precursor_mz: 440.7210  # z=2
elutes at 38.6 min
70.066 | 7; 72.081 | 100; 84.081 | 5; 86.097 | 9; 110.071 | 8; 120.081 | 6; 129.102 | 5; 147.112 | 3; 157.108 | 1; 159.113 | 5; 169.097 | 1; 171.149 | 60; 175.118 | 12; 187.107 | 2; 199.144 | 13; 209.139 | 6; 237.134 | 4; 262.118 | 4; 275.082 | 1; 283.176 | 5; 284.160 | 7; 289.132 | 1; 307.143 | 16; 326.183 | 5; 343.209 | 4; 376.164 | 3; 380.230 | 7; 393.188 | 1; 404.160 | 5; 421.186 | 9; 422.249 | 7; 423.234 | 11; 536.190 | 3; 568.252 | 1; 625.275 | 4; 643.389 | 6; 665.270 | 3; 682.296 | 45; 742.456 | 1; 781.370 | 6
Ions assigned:
- 147.112: y1
- 307.143: y2
- 421.186: y3
- 568.252: y4
- 625.275: y5
- 682.296: y6
- 781.370: y7
- 199.144: b2
- 129.102: y1-H2O
- 289.132: y2-H2O
- 404.160: y3-NH3
- 665.270: y6-NH3
- 171.149: a2
- 262.118: int. FN
- 275.082: int. NC[+57.0215]
- 376.164: int. GGFN
- 72.081: imm. V
- 84.081: imm. K-NH3
- 120.081: imm. F
Best candidate: VVGGFNC[+57.0215]K (99%)
PTMs: carbamidomethylation on C7
Monoisotopic mass: 879.4273 Da
Precursor mass error: +0.2 ppm
Matched intensity: 72%
Bonds covered: 7 of 7
Order not shown by the fragments: none

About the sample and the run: Digestion enzyme: trypsin. Measured on Q Exactive Plus.